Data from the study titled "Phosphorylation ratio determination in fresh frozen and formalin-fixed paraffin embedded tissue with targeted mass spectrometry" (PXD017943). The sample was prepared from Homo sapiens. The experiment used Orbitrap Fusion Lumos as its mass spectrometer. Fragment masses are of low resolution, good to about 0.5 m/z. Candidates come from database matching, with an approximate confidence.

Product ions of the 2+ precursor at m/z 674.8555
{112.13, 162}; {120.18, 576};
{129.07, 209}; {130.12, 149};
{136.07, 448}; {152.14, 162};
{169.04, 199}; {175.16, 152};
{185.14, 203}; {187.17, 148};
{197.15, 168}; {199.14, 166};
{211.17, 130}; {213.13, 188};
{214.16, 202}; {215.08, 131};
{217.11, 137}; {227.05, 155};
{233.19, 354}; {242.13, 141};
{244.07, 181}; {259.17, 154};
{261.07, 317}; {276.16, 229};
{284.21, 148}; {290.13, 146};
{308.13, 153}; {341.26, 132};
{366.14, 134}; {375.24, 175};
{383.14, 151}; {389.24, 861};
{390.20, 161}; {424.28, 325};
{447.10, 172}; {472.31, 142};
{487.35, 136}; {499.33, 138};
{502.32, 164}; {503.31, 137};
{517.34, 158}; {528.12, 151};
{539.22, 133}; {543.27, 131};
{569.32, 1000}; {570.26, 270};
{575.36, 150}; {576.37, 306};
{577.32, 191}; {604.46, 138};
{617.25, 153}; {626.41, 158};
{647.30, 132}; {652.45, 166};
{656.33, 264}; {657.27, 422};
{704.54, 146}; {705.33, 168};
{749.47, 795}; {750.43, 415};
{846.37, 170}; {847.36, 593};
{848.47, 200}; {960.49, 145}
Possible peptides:
#1 LFQLPT[+79.9663]PPLSR (firm, 98%)
Modified residues: phosphorylation on T6; Elemental formula: C60H98N15O18P; Calculated mass: 1347.6952 Da; Matched intensity: 43%; Bond coverage: 7 of 10; From protein: Choline/ethanolaminephosphotransferase 1 (CEPT1, Q9Y6K0); Protein positions: 35-45; Organism: Homo sapiens; Order not shown by the fragments: L1-F2, P5-T6, L9-S10
Fragment ions: 120.18 is imm F; 175.16 is y(1); 233.19 is a(2); 261.07 is b(2); 375.24 is y(3); 389.24 is b(3); 390.20 is b(3) iso1; 424.28 is y(7)²⁺; 472.31 is y(4); 502.32 is b(4); 569.32 is y(5); 570.26 is y(5) iso1; 652.45 is y(6)-H3PO4; 749.47 is y(7)-H3PO4; 847.36 is y(7); 848.47 is y(7) iso1; 960.49 is y(8)